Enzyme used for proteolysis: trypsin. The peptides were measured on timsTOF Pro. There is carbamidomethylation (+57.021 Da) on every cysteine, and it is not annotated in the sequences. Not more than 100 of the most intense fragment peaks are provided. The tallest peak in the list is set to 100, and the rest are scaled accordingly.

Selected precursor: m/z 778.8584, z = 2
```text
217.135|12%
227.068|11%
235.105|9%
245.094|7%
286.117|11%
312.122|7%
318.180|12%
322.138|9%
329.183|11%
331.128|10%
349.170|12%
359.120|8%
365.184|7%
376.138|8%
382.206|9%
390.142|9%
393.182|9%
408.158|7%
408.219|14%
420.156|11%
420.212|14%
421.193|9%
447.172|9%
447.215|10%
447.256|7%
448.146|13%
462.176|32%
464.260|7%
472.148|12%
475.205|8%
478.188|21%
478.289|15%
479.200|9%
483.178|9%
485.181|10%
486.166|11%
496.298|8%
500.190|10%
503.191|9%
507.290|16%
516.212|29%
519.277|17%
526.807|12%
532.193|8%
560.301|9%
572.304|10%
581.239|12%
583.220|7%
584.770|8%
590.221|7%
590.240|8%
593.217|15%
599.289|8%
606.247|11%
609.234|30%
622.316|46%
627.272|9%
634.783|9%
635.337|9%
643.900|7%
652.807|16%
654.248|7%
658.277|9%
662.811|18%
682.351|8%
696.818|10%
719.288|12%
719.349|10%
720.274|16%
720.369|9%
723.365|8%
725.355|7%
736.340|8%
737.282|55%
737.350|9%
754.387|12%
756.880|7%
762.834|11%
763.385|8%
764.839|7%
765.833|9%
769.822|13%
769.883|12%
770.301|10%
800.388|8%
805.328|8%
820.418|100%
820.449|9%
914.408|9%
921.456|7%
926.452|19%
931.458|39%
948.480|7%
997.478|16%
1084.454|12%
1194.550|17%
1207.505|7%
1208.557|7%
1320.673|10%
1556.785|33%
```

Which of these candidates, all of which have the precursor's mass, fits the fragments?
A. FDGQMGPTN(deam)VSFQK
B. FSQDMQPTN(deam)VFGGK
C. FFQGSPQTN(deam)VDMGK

Candidate B. Matched fragment ions of the b and y series: 2 for A, 11 for B and 0 for C.

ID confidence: 99%
Peak labels: b_2 at 235.105 | y_4 at 408.219 | b_4 at 478.188 | int(QDMQ) at 503.191 | y_5 at 507.290 | a_5 at 581.239 | b_5 at 609.234 | y_6 at 622.316 | y_12-H2O++ at 652.807 | y_13-NH3++ at 696.818 | b_6-H2O at 719.288 | b_6-NH3 at 720.274 | y_7 at 723.365 | b_6 at 737.282 | y_8 at 820.418 | y_9-NH3 at 931.458 | y_9 at 948.480 | y_11 at 1194.550